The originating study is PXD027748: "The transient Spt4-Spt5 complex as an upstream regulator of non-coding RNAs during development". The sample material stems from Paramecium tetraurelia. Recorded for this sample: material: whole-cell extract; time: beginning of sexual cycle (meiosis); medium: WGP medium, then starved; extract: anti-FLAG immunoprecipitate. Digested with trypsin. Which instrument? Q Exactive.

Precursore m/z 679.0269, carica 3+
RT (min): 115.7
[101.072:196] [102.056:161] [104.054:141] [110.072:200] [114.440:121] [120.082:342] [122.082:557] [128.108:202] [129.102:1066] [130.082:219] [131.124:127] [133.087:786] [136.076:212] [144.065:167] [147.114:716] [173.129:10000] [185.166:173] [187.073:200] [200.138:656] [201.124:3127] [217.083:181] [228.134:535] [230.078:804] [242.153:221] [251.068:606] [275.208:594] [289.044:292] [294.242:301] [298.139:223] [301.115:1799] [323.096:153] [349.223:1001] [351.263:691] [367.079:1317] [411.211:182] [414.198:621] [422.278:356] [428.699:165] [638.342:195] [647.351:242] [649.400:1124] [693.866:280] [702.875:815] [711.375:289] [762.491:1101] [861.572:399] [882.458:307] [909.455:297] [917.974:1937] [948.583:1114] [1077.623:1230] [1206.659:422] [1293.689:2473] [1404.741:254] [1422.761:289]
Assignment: SLADNLQSEESVLNLFKK - 99%
Mods: none
Molecular formula: C89H147N23O31
Theoretical neutral mass: 2034.0633 Da
Explained intensity: 78%
Cleavages seen: 13 of 17
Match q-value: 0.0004
Matched peaks:
102.056,Imm-E
120.082,Imm-F
129.102,y1-18
147.114,y1
173.129,a2
200.138,int. NL-28
201.124,b2
228.134,int. NL
230.078,int. DN
275.208,y2
301.115,int. ADN
414.198,int. LADN
422.278,y3
638.342,y11-18^2
647.351,y11^2
649.400,y5
702.875,y12-17^2
711.375,y12^2
762.491,y6
861.572,y7
882.458,y15^2
909.455,y16-17^2
917.974,y16^2
948.583,y8
1077.623,y9
1206.659,y10
1293.689,y11
1404.741,y12-17